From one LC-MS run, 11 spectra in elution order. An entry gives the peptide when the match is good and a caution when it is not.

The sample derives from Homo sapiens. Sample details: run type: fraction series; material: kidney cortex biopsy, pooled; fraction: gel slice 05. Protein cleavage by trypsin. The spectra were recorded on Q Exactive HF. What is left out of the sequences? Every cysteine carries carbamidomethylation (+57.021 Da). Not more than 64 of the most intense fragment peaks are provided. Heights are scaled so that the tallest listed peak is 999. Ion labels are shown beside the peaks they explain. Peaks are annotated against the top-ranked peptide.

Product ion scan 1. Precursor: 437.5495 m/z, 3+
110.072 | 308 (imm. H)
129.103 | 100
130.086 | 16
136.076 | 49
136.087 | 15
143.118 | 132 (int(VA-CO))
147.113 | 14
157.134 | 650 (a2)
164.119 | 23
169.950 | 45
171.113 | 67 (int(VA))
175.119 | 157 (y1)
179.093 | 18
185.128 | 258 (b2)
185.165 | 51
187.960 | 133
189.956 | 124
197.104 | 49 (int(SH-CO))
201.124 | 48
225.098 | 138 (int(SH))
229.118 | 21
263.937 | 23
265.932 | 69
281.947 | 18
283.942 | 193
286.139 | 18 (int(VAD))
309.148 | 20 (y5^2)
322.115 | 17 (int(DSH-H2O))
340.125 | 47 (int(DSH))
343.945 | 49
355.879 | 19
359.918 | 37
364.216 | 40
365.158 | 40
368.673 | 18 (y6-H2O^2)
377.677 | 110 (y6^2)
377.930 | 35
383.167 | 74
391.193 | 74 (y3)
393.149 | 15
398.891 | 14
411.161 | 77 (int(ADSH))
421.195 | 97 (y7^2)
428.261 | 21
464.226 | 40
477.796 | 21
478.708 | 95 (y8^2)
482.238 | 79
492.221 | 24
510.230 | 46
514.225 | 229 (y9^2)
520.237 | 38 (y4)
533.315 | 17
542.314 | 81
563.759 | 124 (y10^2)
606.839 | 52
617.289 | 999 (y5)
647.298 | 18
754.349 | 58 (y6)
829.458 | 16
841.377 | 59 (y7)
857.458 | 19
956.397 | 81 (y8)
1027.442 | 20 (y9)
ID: ALVADSHPESER
Assignment confidence: confident, 99%
PTMs: none; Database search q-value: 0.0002; Species: Homo sapiens

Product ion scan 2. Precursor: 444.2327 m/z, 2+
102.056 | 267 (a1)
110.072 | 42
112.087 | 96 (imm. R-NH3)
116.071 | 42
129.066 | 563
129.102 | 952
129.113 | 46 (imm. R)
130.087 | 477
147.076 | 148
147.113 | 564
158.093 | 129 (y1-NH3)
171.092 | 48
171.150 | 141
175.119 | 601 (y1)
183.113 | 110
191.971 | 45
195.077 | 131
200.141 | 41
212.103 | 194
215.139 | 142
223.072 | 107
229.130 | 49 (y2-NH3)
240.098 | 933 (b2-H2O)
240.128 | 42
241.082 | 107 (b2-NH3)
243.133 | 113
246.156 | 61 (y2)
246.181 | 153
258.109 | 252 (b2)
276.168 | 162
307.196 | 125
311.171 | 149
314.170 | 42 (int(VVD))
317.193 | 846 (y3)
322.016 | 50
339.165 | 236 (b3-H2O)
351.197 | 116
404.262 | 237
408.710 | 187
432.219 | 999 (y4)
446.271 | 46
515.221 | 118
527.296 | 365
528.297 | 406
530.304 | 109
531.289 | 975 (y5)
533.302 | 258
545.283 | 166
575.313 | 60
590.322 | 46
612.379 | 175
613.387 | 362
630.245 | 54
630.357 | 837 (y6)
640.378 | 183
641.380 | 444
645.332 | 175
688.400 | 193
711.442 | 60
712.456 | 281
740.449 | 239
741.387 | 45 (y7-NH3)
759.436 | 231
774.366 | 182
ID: EQVVDAAR
Assignment confidence: confident, 99%
PTMs: none; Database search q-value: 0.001; Species: Homo sapiens

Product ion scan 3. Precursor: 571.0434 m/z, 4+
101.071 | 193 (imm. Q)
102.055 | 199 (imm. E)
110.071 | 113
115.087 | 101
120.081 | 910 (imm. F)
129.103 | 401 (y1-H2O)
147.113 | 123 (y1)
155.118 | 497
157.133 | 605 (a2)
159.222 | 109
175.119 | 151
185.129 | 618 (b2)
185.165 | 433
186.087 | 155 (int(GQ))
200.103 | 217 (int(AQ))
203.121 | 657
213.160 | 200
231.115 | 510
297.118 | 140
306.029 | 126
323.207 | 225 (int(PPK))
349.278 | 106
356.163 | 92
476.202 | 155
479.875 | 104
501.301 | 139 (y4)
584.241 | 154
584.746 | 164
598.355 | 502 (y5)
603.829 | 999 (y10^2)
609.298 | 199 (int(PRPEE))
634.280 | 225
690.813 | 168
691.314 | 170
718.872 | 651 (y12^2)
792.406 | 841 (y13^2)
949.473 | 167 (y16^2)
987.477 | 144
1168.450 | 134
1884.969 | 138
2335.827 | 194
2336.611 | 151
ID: LAAQEGQFTEPRPEEPPKEK
Assignment confidence: fairly confident, 90%
PTMs: none; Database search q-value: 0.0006; Species: Homo sapiens

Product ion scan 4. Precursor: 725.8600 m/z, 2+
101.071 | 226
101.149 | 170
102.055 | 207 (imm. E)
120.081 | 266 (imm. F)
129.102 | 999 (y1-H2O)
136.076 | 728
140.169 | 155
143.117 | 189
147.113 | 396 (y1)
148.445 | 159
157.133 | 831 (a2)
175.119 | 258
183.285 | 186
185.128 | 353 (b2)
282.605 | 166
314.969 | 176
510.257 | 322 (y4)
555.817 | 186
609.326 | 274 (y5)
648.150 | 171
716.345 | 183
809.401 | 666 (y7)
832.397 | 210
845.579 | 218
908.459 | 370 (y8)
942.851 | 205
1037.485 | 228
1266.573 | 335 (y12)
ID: IAGGDEVAEVSFEK
Assignment confidence: fairly confident, 90%
PTMs: none; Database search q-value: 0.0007; Species: Homo sapiens

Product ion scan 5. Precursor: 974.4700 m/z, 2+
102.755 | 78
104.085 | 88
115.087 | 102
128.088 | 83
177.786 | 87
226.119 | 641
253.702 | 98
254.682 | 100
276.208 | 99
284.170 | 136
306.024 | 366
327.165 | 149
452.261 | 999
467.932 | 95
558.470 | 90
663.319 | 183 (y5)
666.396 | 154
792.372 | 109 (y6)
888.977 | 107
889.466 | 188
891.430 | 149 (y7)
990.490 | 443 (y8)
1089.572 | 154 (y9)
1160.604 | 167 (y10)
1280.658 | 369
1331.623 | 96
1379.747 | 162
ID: VGMEGGQEAVVVELQCSR
Assignment confidence: fairly confident, 90%
PTMs: only the fixed ones; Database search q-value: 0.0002; Species: Homo sapiens

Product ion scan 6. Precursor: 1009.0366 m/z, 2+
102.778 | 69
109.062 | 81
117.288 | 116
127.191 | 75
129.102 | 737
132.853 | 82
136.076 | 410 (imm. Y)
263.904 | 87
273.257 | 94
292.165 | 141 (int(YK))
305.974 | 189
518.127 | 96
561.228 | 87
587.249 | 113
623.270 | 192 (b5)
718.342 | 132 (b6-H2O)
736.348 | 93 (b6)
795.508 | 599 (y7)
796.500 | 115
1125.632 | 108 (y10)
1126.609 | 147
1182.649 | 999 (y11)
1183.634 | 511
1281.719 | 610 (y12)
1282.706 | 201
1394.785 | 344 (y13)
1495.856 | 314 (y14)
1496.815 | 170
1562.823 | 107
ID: DDYKTLVGSENPPLTVIR
Assignment confidence: fairly confident, 90%
PTMs: none; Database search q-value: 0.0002; Species: Homo sapiens

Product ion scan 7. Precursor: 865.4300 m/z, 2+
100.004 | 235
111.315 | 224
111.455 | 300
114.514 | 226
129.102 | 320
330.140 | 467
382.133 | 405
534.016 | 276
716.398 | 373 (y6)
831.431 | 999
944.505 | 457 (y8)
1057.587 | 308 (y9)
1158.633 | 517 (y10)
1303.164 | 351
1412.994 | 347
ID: [Gln->pyro-Glu]-QSNCVTLLDTNQVVR
Assignment confidence: fairly confident, 90%
PTMs: cyclisation to pyroglutamate on the N-terminus; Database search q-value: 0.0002; Species: Homo sapiens

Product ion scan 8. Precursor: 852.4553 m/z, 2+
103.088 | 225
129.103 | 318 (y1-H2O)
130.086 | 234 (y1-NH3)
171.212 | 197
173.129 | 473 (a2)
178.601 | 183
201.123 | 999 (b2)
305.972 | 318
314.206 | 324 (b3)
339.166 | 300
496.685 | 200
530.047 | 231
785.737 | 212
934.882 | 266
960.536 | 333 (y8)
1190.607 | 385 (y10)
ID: SILAETEGMLRDLQK
Assignment confidence: fairly confident, 90%
PTMs: none; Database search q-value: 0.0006; Species: Homo sapiens

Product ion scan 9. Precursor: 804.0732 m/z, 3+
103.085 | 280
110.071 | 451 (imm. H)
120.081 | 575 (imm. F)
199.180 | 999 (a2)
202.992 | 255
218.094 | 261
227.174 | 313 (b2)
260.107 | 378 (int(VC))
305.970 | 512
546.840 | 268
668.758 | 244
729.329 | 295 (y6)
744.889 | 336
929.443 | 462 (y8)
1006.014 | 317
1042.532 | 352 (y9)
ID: LLTVCSEALAYFITVNSESHR
Assignment confidence: tentative, 60%

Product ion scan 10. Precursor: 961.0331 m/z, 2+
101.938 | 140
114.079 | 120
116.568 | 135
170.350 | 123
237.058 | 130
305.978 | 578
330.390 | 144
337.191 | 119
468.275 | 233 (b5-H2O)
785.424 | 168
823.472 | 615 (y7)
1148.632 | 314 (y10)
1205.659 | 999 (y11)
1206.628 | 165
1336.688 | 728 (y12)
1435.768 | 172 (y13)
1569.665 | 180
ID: SALTLVMGPLDNPNPILR
Assignment confidence: fairly confident, 90%
PTMs: none; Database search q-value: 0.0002; Species: Homo sapiens

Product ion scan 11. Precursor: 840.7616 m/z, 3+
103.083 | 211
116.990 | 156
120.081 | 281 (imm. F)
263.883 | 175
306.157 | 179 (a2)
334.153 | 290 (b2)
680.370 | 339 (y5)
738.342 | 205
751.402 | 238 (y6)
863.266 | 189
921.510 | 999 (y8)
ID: FWLADCHQVLETVGLATQLYR
Assignment confidence: tentative, 60%